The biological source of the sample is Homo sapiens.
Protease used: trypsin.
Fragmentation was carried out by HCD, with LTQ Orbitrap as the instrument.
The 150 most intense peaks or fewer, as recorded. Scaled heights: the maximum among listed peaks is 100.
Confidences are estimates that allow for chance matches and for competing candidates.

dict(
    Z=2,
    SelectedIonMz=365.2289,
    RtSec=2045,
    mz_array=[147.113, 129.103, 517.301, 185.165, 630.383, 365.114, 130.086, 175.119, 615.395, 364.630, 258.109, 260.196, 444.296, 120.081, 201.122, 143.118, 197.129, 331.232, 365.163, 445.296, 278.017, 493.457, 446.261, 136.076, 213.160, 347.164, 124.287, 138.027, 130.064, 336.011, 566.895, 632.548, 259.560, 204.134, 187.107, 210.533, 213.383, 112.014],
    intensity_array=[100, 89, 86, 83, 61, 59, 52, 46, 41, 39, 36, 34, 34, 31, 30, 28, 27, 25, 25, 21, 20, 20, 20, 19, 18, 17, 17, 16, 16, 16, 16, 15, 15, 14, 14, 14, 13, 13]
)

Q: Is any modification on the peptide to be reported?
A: No.

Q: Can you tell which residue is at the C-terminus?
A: Lysine (K).

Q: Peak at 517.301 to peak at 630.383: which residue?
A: Subtraction gives 113.082, which matches the residue mass of leucine or isoleucine (L/I) (113.084).

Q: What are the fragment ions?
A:
- y1 +K, 147.113
- y2 +L, 260.196
- y3 +A, 331.232
- y4 +D, 446.261
- y5 +A, 517.301
- y6 +L, 630.383
- b2 +VL, 213.160
- y1-H2O, 129.103
- y1-NH3, 130.086
- a2, 185.165
- internal ADA, 258.109

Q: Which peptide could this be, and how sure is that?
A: VLADALK
Estimated probability: 99%

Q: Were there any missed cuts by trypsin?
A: Missed cleavages: none.